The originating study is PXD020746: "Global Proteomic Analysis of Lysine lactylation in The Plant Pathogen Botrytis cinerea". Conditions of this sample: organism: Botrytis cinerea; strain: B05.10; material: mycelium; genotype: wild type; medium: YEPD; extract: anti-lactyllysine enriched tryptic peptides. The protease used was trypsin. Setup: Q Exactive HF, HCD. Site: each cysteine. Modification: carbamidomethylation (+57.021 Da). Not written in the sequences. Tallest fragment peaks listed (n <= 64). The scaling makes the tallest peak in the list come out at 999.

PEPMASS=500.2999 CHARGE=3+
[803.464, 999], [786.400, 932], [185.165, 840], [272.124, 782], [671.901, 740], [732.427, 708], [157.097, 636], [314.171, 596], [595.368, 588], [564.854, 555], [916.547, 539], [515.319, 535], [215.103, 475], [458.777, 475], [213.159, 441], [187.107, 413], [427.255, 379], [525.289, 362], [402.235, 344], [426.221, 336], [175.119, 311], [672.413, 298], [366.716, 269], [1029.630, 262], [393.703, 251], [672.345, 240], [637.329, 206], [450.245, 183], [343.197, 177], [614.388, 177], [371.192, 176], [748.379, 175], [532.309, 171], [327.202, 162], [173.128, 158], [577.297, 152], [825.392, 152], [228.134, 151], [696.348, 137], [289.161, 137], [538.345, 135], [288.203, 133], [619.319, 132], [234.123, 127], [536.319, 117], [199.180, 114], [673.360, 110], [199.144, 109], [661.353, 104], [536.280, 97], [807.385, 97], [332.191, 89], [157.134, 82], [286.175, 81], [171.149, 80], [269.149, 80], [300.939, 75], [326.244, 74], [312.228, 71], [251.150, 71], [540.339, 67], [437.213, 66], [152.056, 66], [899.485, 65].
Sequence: GVDVVLIAHGHILR
Confidence in the match: 0.99
Modifications: none
Elemental formula: C68H115N21O17
Mass error: -0.1 ppm
Cleavages seen: 11 of 13
Neutral mass: 1497.878 Da
Residues the ladder does not order: G1-V2, H11-I12
Peak assignments:
175.119: y1
288.203: y2
538.345: y4
595.368: y5
732.427: y6
366.716: y6++
803.464: y7
402.235: y7++
916.547: y8
458.777: y8++
1029.630: y9
515.319: y9++
564.854: y10++
614.388: y11++
671.901: y12++
157.097: b2
272.124: b3
371.192: b4
343.197: a4
171.149: int. VV-CO
185.165: int. VL-CO
187.107: int. VD-CO
199.144: int. VV
213.159: int. VL
215.103: int. VD
251.150: int. HI
312.228: int. VVL
314.171: int. VDV
326.244: int. VLI
427.255: int. DVVL